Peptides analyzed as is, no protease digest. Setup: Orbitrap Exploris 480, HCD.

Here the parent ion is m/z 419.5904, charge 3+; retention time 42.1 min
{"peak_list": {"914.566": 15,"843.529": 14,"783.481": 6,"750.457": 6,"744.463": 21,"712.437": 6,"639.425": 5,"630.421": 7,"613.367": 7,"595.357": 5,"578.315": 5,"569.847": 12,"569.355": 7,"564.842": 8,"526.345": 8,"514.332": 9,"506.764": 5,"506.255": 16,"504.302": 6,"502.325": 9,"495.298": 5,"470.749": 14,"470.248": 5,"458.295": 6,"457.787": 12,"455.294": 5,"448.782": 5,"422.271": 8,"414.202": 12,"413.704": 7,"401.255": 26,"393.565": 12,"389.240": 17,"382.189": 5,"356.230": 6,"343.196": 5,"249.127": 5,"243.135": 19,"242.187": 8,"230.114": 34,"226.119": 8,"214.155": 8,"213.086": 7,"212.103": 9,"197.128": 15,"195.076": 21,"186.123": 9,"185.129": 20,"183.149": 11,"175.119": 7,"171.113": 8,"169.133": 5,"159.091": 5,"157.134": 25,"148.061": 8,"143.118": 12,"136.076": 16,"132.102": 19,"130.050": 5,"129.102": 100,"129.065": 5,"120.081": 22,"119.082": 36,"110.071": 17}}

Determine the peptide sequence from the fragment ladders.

The precursor sits at m/z 419.5904 with charge 3+, so the neutral mass is 1255.749 Da.

Reading from the C-terminal end, the y series starts at water plus a proton (19.018):
y1 132.102: +113.084 = L/I
y3 389.240: +257.138 = maybe E + K, or R + T; order not shown
y4 502.325: +113.085 = L/I
y5 630.421: +128.096 = K
y6 744.463: +114.042 = N
y7 843.529: +99.066 = V
y8 914.566: +71.037 = A
Subtracting the last y ion from MH+: 342.19 = maybe R + W; order not shown

Take a proton (1.007) as the start and read the b series from the N-terminus:
b2 230.114: +229.107 = maybe Q + T; order not shown
b3 343.196: +113.082 = L/I

Reading, N- to C-terminus: [229.107 Da]LAVNKL[257.138 Da]L (unresolved stretches are given as masses). Read L as L or I.

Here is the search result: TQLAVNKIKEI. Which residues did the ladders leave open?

229.107: TQ, 229.106 by calculation
257.138: KE, 257.138 by calculation
Peptide mass: 1255.750 Da (calculated).

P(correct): 0.99
Explained peaks: 132.102 y1, 389.240 y3, 502.325 y4, 630.421 y5, 744.463 y6, 843.529 y7, 422.271 y7²⁺, 914.566 y8, 457.787 y8²⁺, 514.332 y9²⁺, 230.114 b2, 343.196 b3, 243.135 y2-H2O, 448.782 y8-H2O²⁺, 569.355 y10-H2O²⁺, 569.847 y10-NH3²⁺, 212.103 b2-H2O, 213.086 b2-NH3, 495.298 b5-H2O, 356.230 NKI internal